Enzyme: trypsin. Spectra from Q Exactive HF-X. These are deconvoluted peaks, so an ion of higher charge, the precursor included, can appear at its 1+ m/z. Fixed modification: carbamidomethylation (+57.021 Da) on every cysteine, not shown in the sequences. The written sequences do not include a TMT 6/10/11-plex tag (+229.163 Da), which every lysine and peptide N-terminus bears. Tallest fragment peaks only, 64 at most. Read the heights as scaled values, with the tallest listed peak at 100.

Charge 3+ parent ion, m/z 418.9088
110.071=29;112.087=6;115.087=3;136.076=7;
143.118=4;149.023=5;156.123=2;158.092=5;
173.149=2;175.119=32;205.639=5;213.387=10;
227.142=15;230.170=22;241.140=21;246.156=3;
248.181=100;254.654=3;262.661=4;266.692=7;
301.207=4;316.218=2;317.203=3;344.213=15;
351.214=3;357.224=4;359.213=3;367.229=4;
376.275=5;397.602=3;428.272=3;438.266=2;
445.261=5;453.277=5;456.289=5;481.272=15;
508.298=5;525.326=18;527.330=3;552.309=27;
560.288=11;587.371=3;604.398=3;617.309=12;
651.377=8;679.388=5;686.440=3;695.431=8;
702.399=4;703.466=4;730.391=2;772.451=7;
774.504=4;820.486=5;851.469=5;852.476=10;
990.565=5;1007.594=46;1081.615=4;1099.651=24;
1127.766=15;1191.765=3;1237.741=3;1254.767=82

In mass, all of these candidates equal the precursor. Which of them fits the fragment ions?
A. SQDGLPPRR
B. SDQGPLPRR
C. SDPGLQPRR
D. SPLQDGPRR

Best fit: A
How many b and y ions match? 9 for A, 6 for B, 3 for C and 4 for D.

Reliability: 0.99
Annotated peaks: 175.119: y1, 230.170: cleaved tag, 525.326: y4, 617.309: b4, 560.288: b3, 695.431: y6, 112.087: imm(R-17), 508.298: y4-17, 445.261: b2, 158.092: y1-17, 702.399: a5, 428.272: y3, 317.203: b1, 254.654: y4-17^2+, 730.391: b5